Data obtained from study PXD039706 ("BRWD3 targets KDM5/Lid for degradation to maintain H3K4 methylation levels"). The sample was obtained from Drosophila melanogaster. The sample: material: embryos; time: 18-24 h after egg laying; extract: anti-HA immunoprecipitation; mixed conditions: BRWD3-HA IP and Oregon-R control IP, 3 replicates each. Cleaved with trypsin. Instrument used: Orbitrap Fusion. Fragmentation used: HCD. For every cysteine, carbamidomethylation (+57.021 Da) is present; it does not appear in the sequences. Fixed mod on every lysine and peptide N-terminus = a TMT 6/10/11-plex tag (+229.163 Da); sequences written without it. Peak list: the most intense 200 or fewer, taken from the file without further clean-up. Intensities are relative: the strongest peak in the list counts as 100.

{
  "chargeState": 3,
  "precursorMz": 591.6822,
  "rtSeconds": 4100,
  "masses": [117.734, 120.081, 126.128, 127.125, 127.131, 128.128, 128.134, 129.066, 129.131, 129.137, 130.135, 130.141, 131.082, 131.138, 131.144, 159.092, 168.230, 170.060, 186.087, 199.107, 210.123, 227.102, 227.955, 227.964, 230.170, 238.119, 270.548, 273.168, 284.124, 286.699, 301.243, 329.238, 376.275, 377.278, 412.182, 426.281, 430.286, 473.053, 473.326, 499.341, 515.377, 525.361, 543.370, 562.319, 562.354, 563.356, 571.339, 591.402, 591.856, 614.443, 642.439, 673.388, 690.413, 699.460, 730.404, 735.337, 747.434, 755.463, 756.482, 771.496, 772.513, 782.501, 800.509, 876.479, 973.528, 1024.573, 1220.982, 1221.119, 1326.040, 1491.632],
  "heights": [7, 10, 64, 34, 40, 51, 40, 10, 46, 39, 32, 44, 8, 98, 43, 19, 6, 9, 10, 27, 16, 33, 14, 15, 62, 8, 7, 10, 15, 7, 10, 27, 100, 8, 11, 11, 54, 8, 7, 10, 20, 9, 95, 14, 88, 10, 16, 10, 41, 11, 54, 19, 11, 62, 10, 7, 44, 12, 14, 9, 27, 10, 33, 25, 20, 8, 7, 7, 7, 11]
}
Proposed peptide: VTIVGTPEGQWK
Conf.: 0.99
PTMs: only the fixed ones; Elemental formula: C76[13C]8H135N17[15N]2O22; Protein: IGF-II mRNA-binding protein, isoform L (Imp, M9NF14); Position in protein: 420-431; Taxon: Drosophila melanogaster; Residues the ladder does not order: none
Labelled peaks:
* 126.128 = reporter ion
* 127.125 = reporter ion
* 127.131 = reporter ion
* 128.128 = reporter ion
* 128.134 = reporter ion
* 129.131 = reporter ion
* 129.137 = reporter ion
* 130.135 = reporter ion
* 130.141 = reporter ion
* 131.138 = reporter ion
* 131.144 = reporter ion
* 159.092 = imm(W)
* 186.087 = int(GQ)
* 199.107 = int(TP)
* 227.102 = int(PE)
* 230.170 = whole tag
* 273.168 = y2-NH3++
* 284.124 = int(PEG)
* 301.243 = a1
* 329.238 = b1
* 376.275 = y1
* 377.278 = y1 isotope
* 412.182 = int(PEGQ)
* 430.286 = b2
* 515.377 = a3
* 525.361 = b3-H2O
* 543.370 = b3
* 562.354 = y2
* 563.356 = y2 isotope
* 614.443 = a4
* 642.439 = b4
* 673.388 = y3-NH3
* 690.413 = y3
* 699.460 = b5
* 730.404 = y4-NH3
* 747.434 = y4
* 772.513 = a6
* 782.501 = b6-H2O
* 800.509 = b6
* 876.479 = y5
* 973.528 = y6